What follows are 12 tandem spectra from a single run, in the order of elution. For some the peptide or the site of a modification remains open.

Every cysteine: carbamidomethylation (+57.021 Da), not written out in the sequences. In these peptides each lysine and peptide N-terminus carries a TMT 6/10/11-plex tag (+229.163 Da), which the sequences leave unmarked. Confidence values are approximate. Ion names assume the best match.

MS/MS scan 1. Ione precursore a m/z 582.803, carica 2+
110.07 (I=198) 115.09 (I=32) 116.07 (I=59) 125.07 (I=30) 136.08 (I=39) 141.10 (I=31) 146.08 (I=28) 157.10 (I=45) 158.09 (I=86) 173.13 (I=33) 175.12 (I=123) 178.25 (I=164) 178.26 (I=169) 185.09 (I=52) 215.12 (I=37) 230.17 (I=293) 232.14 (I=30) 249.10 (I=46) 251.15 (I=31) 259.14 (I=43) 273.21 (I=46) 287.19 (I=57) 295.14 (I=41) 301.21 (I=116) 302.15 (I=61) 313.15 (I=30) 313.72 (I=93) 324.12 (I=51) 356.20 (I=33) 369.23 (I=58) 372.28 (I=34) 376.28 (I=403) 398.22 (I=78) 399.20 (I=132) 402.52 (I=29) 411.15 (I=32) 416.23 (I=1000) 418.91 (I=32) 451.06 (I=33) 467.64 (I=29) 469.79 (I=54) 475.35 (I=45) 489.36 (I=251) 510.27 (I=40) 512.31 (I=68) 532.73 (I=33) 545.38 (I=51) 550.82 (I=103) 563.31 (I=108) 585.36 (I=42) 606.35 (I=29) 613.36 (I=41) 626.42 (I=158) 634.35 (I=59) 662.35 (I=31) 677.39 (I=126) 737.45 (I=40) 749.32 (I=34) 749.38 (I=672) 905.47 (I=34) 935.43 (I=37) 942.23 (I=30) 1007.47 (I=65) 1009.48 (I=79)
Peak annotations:
| m/z | ion |
|---|---|
| 157.10 | int PS-CO |
| 158.09 | y1-NH3 |
| 175.12 | y1 |
| 185.09 | int PS |
| 215.12 | y2-NH3 |
| 230.17 | tag ion |
| 232.14 | y2 |
| 287.19 | b1 |
| 302.15 | y3-NH3 |
| 372.28 | a2 |
| 398.22 | y4-H2O |
| 399.20 | y4-NH3 |
| 416.23 | y4 |
| 563.31 | b3 |
| 606.35 | a4 |
| 634.35 | b4 |
| 749.38 | b5 |
Match: GLM(+31.99)ADPSGR 0.90
Modifications: dioxidation on M3
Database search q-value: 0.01
Neutral mass: 1163.591 Da

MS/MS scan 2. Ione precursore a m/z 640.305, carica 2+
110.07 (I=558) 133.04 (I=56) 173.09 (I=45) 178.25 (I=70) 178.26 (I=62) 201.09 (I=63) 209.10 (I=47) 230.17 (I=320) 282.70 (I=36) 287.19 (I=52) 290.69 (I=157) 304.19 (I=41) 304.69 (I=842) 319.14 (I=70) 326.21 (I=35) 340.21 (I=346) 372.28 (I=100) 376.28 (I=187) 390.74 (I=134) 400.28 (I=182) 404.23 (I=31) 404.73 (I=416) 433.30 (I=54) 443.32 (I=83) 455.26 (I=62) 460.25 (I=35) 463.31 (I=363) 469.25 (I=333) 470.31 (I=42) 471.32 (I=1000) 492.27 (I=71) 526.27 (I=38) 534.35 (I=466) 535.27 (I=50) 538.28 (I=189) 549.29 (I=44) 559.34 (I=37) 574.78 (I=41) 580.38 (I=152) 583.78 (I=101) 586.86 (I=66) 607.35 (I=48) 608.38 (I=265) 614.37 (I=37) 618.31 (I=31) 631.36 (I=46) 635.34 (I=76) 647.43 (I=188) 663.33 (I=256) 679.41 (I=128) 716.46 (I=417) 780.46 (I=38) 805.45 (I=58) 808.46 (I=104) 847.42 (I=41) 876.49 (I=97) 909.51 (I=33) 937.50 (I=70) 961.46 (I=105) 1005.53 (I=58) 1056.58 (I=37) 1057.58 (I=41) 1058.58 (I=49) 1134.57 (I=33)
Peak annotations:
| m/z | ion |
|---|---|
| 110.07 | immonium H |
| 230.17 | tag ion |
| 319.14 | y2 |
| 492.27 | b2 |
| 549.29 | b3 |
| 635.34 | a4 |
| 663.33 | b4 |
| 847.42 | b6 |
| 961.46 | b7 |
Match: FDGNPSNHY 0.50
Neutral mass: 1278.595 Da

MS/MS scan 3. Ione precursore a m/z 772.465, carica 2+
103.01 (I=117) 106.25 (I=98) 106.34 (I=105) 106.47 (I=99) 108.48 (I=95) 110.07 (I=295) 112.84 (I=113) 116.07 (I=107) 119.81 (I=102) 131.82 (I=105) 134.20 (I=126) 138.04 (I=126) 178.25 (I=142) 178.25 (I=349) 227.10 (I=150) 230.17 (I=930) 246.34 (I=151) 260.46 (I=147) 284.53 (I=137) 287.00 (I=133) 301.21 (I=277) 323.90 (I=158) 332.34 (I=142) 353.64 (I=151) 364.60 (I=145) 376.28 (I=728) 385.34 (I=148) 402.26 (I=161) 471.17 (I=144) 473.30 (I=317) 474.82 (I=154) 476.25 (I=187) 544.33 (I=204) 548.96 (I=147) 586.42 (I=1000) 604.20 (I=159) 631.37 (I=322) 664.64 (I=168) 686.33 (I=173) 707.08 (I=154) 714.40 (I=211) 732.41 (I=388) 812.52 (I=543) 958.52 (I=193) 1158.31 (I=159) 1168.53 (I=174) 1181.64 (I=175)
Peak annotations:
| m/z | ion |
|---|---|
| 227.10 | int PE |
| 230.17 | tag ion |
| 301.21 | b1 |
| 376.28 | y1 |
| 402.26 | b2 |
| 473.30 | b3 |
| 544.33 | b4 |
| 586.42 | y3 |
| 631.37 | b5 |
| 714.40 | b6-H2O |
| 732.41 | b6 |
| 812.52 | y5 |
| 958.52 | b8 |
Match: ATAASTPEPIK 0.99
Modifications: only the fixed ones
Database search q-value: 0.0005
Neutral mass: 1542.915 Da

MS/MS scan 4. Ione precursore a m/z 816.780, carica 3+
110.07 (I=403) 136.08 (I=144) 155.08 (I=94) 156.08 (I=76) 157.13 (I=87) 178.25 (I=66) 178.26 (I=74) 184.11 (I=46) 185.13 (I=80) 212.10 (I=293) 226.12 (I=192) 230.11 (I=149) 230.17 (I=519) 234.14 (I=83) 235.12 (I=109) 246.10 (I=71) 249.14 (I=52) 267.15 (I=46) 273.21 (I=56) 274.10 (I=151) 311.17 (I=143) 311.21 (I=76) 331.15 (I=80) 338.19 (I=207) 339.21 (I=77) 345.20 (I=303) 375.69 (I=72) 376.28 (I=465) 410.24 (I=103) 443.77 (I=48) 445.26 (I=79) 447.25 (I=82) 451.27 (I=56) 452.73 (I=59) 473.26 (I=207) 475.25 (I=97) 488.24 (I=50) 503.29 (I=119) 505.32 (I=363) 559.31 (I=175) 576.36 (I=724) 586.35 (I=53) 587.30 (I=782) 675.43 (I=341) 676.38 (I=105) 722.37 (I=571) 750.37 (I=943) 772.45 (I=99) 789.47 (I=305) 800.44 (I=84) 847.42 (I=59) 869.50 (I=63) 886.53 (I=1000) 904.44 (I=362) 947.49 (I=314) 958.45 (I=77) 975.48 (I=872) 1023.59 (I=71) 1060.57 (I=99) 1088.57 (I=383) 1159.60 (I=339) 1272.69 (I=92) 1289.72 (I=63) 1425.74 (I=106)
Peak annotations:
| m/z | ion |
|---|---|
| 110.07 | immonium H |
| 136.08 | immonium Y |
| 155.08 | int PG |
| 157.13 | int AI-CO |
| 184.11 | int PN-CO |
| 185.13 | int AI |
| 212.10 | int PN |
| 226.12 | int PGA |
| 230.17 | tag ion |
| 235.12 | int HP |
| 267.15 | int IH(+15.99) |
| 311.17 | int PNV |
| 338.19 | int AIH(+15.99) |
| 339.21 | int PGAI |
| 345.20 | b1 |
| 376.28 | y1 |
| 410.24 | int PGAIA |
| 443.77 | y6++ |
| 445.26 | a2 |
| 451.27 | int IAIH(+15.99) |
| 473.26 | b2 |
| 475.25 | int AIH(+15.99)H |
| 503.29 | y7-H2O++ |
| 505.32 | y2 |
| 559.31 | a3 |
| 576.36 | y3 |
| 587.30 | b3 |
| 675.43 | y4 |
| 722.37 | a4 |
| 750.37 | b4 |
| 772.45 | y5-NH3 |
| 789.47 | y5 |
| 847.42 | b5 |
| 869.50 | y6-NH3 |
| 886.53 | y6 |
| 904.44 | b6 |
| 947.49 | a7 |
| 958.45 | b7-NH3 |
| 975.48 | b7 |
| 1023.59 | y7 |
| 1060.57 | a8 |
| 1088.57 | b8 |
| 1159.60 | b9 |
| 1272.69 | b10 |
| 1289.72 | y9 |
| 1425.74 | b11 |
Match: DQNYPGAIAIH(+15.99)HPNVAEK 0.75
Neutral mass: 2447.318 Da

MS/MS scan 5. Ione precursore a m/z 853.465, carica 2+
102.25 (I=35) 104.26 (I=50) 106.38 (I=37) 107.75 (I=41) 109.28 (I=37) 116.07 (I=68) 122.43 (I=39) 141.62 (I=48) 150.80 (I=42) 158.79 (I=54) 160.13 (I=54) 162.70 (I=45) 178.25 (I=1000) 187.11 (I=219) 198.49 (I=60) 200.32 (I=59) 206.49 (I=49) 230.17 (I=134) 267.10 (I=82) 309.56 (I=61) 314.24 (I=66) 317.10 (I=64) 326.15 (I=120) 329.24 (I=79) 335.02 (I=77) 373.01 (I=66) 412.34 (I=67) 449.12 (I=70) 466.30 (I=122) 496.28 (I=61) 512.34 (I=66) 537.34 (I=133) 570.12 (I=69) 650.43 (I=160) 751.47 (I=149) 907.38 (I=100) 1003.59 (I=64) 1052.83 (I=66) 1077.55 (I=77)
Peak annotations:
| m/z | ion |
|---|---|
| 187.11 | y2 |
| 230.17 | tag ion |
| 326.15 | int NPGG |
| 329.24 | b1 |
| 466.30 | b2 |
| 537.34 | b3 |
| 650.43 | b4 |
| 751.47 | b5 |
Match: VHALTITDNPGGNPA 0.90
Modifications: only the fixed ones
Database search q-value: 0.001
Neutral mass: 1704.915 Da

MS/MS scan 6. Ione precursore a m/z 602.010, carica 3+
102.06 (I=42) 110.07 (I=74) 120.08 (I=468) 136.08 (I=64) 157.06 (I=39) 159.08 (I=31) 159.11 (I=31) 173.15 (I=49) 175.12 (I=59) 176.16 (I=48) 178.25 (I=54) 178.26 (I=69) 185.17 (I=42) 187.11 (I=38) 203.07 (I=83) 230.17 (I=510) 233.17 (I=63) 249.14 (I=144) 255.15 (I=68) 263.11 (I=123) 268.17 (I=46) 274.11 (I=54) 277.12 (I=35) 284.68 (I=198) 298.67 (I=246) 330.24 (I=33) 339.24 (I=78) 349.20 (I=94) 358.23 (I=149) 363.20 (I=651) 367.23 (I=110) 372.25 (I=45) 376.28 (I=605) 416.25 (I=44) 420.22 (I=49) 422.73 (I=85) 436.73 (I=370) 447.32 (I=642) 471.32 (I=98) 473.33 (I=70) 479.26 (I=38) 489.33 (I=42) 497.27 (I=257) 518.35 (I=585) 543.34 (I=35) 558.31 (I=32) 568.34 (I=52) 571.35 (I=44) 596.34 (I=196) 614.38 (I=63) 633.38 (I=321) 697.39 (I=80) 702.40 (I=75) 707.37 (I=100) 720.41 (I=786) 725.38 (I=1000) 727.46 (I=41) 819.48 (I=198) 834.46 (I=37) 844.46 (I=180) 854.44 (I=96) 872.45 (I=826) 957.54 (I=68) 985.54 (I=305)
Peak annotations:
| m/z | ion |
|---|---|
| 102.06 | immonium E |
| 110.07 | immonium H |
| 120.08 | immonium F |
| 159.11 | int VS-CO |
| 187.11 | int VS |
| 203.07 | int SD |
| 230.17 | tag ion |
| 249.14 | b2++ |
| 274.11 | int SDA |
| 277.12 | int EF |
| 298.67 | b3++ |
| 363.20 | b4++ |
| 376.28 | y1 |
| 436.73 | b5++ |
| 447.32 | y2 |
| 479.26 | b2-H2O |
| 497.27 | b2 |
| 518.35 | y3 |
| 568.34 | a3 |
| 596.34 | b3 |
| 633.38 | y4 |
| 697.39 | a4 |
| 702.40 | y5-H2O |
| 707.37 | b4-H2O |
| 720.41 | y5 |
| 725.38 | b4 |
| 819.48 | y6 |
| 844.46 | a5 |
| 854.44 | b5-H2O |
| 872.45 | b5 |
| 957.54 | a6 |
| 985.54 | b6 |
Match: H(+15.99)NVEFLVSDAAK 0.50
Neutral mass: 1803.008 Da

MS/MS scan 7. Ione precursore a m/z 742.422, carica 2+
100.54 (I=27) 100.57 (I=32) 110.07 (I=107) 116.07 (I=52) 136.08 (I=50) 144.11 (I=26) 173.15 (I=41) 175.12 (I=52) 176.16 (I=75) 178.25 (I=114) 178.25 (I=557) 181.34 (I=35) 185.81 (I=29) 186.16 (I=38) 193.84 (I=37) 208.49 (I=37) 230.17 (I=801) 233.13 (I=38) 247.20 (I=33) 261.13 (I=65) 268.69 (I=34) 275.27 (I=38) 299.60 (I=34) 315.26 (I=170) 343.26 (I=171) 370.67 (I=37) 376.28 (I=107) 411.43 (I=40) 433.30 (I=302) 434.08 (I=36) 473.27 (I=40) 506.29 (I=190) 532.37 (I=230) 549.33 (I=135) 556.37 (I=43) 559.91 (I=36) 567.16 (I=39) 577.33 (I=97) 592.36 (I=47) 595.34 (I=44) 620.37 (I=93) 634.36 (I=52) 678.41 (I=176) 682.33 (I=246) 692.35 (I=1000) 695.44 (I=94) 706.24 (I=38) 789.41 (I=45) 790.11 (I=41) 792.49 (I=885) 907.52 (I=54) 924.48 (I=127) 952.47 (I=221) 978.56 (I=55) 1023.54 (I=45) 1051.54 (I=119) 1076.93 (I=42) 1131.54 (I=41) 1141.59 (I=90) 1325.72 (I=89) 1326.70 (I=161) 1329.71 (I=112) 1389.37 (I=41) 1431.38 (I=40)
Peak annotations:
| m/z | ion |
|---|---|
| 136.08 | immonium Y |
| 230.17 | tag ion |
| 233.13 | int PY-CO |
| 261.13 | int PY |
| 315.26 | a1 |
| 343.26 | b1 |
| 376.28 | y1 |
| 433.30 | y2 |
| 506.29 | b2 |
| 532.37 | y3 |
| 549.33 | a3 |
| 577.33 | b3 |
| 678.41 | y4-NH3 |
| 692.35 | b4 |
| 695.44 | y4 |
| 789.41 | b5 |
| 792.49 | y5 |
| 907.52 | y6 |
| 924.48 | a6 |
| 952.47 | b6 |
| 978.56 | y7 |
| 1023.54 | a7 |
| 1051.54 | b7 |
| 1141.59 | y8 |
Match: IM(+31.99)ADPYVGK 0.90
Modifications: dioxidation on M2
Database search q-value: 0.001
Neutral mass: 1482.829 Da

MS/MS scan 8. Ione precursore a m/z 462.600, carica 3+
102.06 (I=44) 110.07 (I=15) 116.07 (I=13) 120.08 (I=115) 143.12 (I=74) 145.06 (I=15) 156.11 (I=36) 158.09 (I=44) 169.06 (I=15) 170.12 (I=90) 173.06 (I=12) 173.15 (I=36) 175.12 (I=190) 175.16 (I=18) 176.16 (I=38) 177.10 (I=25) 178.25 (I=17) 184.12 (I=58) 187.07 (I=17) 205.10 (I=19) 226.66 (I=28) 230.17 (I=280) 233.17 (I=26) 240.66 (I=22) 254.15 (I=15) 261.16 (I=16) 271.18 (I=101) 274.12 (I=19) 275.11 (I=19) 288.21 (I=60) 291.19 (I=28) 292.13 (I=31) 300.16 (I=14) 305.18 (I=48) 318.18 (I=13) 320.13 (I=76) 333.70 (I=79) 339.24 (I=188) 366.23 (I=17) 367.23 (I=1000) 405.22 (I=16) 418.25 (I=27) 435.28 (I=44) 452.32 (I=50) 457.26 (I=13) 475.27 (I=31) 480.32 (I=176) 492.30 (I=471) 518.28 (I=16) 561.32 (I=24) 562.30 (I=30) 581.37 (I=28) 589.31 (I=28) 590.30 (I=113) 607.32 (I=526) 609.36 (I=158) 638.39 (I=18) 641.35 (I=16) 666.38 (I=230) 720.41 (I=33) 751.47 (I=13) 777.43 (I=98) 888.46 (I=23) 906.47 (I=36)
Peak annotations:
| m/z | ion |
|---|---|
| 102.06 | immonium E |
| 110.07 | immonium H |
| 120.08 | immonium F |
| 145.06 | int N(+0.98)G-CO |
| 158.09 | y1-NH3 |
| 169.06 | int EG-H2O |
| 173.06 | int N(+0.98)G |
| 175.12 | y1 |
| 177.10 | int GF-CO |
| 184.12 | b1++ |
| 187.07 | int EG |
| 205.10 | int GF |
| 230.17 | tag ion |
| 233.17 | int FL-CO |
| 240.66 | b2++ |
| 261.16 | int FL |
| 271.18 | y2-NH3 |
| 288.21 | y2 |
| 300.16 | int IEG |
| 305.18 | b3++ |
| 318.18 | int GFL |
| 320.13 | int N(+0.98)GF |
| 333.70 | b4++ |
| 339.24 | a1 |
| 367.23 | b1 |
| 418.25 | y3-NH3 |
| 435.28 | y3 |
| 452.32 | a2 |
| 475.27 | y4-NH3 |
| 480.32 | b2 |
| 492.30 | y4 |
| 581.37 | a3 |
| 590.30 | y5-NH3 |
| 607.32 | y5 |
| 609.36 | b3 |
| 638.39 | a4 |
| 666.38 | b4 |
| 720.41 | y6 |
| 777.43 | y7 |
| 888.46 | y8-H2O |
| 906.47 | y8 |
Match: HIEGIN(+0.98)GFLR 0.99
Modifications: deamidation on N6
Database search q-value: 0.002
Neutral mass: 1384.778 Da

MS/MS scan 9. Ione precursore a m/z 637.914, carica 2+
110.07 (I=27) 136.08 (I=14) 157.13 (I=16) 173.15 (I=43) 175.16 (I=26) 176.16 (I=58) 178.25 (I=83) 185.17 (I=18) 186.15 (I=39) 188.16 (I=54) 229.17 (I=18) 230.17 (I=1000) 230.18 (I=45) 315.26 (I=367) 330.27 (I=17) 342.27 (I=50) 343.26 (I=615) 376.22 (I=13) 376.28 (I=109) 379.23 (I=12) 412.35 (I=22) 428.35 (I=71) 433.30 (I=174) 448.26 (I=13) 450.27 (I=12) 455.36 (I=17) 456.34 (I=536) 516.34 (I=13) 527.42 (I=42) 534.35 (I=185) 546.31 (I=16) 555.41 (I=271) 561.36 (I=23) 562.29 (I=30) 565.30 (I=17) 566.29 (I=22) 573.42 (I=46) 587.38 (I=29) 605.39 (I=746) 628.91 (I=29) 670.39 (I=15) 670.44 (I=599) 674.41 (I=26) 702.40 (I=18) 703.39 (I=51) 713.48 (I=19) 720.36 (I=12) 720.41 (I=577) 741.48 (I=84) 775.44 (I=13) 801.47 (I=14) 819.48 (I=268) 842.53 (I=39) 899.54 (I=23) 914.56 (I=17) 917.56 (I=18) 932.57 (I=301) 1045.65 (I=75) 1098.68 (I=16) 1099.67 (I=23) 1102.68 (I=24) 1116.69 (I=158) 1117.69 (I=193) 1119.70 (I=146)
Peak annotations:
| m/z | ion |
|---|---|
| 230.17 | tag ion |
| 315.26 | a1 |
| 343.26 | b1 |
| 376.28 | y1 |
| 428.35 | a2 |
| 433.30 | y2 |
| 456.34 | b2 |
| 516.34 | y3-H2O |
| 527.42 | a3 |
| 534.35 | y3 |
| 555.41 | b3 |
| 587.38 | y4-H2O |
| 605.39 | y4 |
| 628.91 | precursor-H2O++ |
| 670.44 | b4 |
| 702.40 | y5-H2O |
| 703.39 | y5-NH3 |
| 713.48 | a5 |
| 720.41 | y5 |
| 741.48 | b5 |
| 801.47 | y6-H2O |
| 819.48 | y6 |
| 842.53 | b6 |
| 899.54 | b7 |
| 914.56 | y7-H2O |
| 932.57 | y7 |
Match: ILVN(+0.98)ATGK 0.99
Modifications: deamidation on N4
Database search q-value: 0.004
Neutral mass: 1273.813 Da

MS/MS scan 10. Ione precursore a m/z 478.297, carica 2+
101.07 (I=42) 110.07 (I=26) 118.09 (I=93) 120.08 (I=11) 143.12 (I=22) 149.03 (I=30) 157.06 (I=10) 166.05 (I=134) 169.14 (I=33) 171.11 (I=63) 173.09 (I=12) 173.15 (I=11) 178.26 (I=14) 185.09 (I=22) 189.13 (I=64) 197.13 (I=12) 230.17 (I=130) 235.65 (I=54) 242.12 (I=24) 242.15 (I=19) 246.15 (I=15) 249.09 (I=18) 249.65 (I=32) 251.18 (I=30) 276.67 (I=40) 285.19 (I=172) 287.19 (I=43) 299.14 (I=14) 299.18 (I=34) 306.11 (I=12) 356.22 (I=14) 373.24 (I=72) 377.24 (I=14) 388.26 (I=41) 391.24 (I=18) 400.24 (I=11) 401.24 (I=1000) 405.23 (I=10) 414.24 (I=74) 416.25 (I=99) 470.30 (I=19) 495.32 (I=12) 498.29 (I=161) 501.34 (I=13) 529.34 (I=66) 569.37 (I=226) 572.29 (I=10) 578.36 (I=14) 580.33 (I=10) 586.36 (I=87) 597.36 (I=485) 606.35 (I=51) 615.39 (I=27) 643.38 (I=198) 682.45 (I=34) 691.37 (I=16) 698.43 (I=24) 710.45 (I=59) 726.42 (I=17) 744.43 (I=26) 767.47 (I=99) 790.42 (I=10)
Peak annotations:
| m/z | ion |
|---|---|
| 118.09 | y1 |
| 169.14 | int PV-CO |
| 171.11 | y2-H2O |
| 189.13 | y2 |
| 197.13 | int PV |
| 230.17 | tag ion |
| 242.15 | int IGA |
| 246.15 | y3 |
| 287.19 | b1 |
| 373.24 | a2 |
| 401.24 | b2 |
| 470.30 | a3 |
| 498.29 | b3 |
| 569.37 | a4 |
| 580.33 | b4-NH3 |
| 597.36 | b4 |
| 682.45 | a5 |
| 710.45 | b5 |
| 767.47 | b6 |
Match: GNPVIGAV 0.99
Modifications: only the fixed ones
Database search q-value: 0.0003
Neutral mass: 954.579 Da

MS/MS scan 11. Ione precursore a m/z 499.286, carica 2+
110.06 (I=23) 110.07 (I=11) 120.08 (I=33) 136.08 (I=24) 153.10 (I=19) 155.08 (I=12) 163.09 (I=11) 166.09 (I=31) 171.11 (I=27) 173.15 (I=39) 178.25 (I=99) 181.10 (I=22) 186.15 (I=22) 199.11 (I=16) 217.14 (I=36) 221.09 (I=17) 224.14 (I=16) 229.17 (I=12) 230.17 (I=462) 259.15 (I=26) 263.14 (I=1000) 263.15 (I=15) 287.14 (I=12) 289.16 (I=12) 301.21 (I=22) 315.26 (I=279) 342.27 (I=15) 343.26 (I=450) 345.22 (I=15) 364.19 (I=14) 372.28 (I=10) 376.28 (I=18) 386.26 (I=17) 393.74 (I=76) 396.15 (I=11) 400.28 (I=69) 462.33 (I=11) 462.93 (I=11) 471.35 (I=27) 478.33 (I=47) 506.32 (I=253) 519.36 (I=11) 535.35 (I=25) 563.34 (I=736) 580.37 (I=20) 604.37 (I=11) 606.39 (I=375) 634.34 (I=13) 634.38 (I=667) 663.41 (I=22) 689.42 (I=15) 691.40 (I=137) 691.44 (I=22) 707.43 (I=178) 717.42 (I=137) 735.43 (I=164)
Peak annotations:
| m/z | ion |
|---|---|
| 120.08 | immonium F |
| 136.08 | immonium Y |
| 166.09 | y1 |
| 171.11 | int TP-CO |
| 181.10 | int TP-H2O |
| 199.11 | int TP |
| 221.09 | int YG |
| 230.17 | tag ion |
| 263.14 | y2 |
| 315.26 | a1 |
| 343.26 | b1 |
| 364.19 | y3 |
| 478.33 | a2 |
| 506.32 | b2 |
| 535.35 | a3 |
| 563.34 | b3 |
| 606.39 | a4 |
| 634.38 | b4 |
| 707.43 | a5 |
| 717.42 | b5-H2O |
| 735.43 | b5 |
Match: IYGATPF 0.98
Modifications: only the fixed ones
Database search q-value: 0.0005
Neutral mass: 996.557 Da

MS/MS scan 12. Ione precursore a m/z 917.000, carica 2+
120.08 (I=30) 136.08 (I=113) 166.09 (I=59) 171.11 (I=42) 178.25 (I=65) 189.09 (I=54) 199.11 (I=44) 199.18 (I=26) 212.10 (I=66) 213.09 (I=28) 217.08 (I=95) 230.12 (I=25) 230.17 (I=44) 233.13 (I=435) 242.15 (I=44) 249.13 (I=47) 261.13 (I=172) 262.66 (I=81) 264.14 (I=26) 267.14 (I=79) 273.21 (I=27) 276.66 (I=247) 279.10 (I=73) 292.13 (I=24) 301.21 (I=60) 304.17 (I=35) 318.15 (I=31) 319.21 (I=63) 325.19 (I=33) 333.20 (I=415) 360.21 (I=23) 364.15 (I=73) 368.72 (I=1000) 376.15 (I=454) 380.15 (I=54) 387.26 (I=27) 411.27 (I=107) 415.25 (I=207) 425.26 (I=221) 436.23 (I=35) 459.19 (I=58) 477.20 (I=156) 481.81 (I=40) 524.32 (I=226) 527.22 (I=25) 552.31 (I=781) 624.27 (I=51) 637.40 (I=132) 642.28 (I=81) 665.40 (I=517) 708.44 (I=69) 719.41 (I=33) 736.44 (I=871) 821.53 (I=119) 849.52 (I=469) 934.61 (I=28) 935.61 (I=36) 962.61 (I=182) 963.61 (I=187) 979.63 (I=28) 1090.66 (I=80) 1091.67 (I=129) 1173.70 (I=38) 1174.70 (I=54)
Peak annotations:
| m/z | ion |
|---|---|
| 120.08 | immonium F |
| 136.08 | immonium Y |
| 166.09 | y1 |
| 171.11 | int TP-CO |
| 189.09 | int DT-CO |
| 199.11 | int TP |
| 212.10 | int QT-H2O |
| 217.08 | int DT |
| 230.12 | int QT |
| 230.17 | tag ion |
| 233.13 | int PY-CO |
| 242.15 | int IQ |
| 249.13 | y2-H2O |
| 261.13 | int PY |
| 267.14 | y2 |
| 273.21 | a1 |
| 279.10 | int YD |
| 301.21 | b1 |
| 364.15 | y3-H2O |
| 376.15 | int PYD |
| 380.15 | int YDT |
| 387.26 | a2 |
| 415.25 | b2 |
| 436.23 | int NHLA |
| 477.20 | int TPYD |
| 481.81 | b7++ |
| 524.32 | a3 |
| 527.22 | y4-H2O |
| 552.31 | b3 |
| 624.27 | y5-H2O |
| 637.40 | a4 |
| 642.28 | y5 |
| 665.40 | b4 |
| 708.44 | a5 |
| 719.41 | b5-NH3 |
| 736.44 | b5 |
| 821.53 | a6 |
| 849.52 | b6 |
| 934.61 | a7 |
| 962.61 | b7 |
| 963.61 | b7 M+1 |
| 1090.66 | b8 |
| 1173.70 | b9-H2O |
| 1174.70 | b9-H2O M+1 |
Match: ANHLAIIQTPYDTF 0.99
Modifications: only the fixed ones
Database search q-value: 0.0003
Neutral mass: 1831.985 Da

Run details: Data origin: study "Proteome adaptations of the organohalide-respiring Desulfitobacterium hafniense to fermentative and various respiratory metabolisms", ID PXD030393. Organism: Desulfitobacterium hafniense DCB-2. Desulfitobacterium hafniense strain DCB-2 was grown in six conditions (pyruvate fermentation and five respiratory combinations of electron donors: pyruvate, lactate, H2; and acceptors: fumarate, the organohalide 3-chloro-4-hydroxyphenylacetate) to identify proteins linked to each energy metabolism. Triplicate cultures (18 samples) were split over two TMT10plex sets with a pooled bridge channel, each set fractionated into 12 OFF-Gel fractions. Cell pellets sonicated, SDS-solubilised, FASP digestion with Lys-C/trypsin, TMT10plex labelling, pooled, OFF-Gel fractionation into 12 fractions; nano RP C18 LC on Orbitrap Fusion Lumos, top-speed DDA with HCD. Conditions of this sample: strain: DCB-2; material: cells; extract: OFF-Gel peptide fraction; fraction: 04. Protease for the digest: trypsin. Which instrument and fragmentation? Orbitrap Fusion Lumos and HCD.